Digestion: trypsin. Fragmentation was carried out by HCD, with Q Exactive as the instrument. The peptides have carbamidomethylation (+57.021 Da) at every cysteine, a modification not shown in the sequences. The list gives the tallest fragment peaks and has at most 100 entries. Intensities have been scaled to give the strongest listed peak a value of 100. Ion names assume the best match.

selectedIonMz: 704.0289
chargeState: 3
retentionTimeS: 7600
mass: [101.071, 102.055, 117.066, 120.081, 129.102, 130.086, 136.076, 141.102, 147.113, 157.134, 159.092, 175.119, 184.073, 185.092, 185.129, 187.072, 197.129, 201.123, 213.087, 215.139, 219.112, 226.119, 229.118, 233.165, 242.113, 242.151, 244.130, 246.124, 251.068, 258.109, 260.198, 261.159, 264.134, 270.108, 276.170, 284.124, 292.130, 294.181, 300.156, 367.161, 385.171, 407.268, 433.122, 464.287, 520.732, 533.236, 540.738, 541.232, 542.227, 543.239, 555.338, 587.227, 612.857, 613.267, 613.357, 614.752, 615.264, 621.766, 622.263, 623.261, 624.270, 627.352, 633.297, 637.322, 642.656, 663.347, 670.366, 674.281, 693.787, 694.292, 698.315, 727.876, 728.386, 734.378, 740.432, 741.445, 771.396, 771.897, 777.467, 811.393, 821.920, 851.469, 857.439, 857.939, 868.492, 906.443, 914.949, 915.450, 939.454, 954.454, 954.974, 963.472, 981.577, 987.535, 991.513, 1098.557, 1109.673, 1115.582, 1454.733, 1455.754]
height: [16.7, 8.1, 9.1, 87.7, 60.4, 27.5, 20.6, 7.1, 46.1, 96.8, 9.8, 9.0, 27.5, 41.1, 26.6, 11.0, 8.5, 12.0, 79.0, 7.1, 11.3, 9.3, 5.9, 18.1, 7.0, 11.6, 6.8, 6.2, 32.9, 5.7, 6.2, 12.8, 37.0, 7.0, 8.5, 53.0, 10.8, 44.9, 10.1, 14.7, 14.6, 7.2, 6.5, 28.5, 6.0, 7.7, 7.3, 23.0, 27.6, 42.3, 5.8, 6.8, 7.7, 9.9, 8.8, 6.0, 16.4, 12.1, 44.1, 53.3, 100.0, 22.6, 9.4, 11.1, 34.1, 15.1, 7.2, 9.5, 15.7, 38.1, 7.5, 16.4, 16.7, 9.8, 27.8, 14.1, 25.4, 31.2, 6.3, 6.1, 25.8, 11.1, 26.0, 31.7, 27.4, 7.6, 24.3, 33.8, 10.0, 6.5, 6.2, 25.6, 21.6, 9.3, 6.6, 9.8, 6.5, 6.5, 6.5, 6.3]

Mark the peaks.
147.113 y1 +K
294.181 y2 +F
407.268 y3 +L
464.287 y4 +G
627.352 y5 +Y
740.432 y6 +L
868.492 y7 +Q
981.577 y8 +L
1109.673 y9 +K
555.338 y9^2
612.857 y10^2 +D
670.366 y11^2 +D
727.876 y12^2 +N[Deamidated]
771.396 y13^2 +S
821.920 y14^2 +T
857.439 y15^2 +A
914.949 y16^2 +D
963.472 y17^2 +P
642.656 y17^3
185.129 b2 +AL
129.102 y1-H2O
130.086 y1-NH3
276.170 y2-H2O
851.469 y7-NH3
906.443 y16-NH3^2
954.974 y17-NH3^2
157.134 a2
284.124 internal PDA
385.171 internal PDAT
433.122 internal SN[Deamidated]DD
587.227 internal PDATSN[Deamidated]
101.071 immonium Q
120.081 immonium F
136.076 immonium Y
613.357 y10^2 isotope
771.897 y13^2 isotope
857.939 y15^2 isotope
915.450 y16^2 isotope

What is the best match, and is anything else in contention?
{"ALPDATSN[Deamidated]DDKLQLYGLFK": 0.99}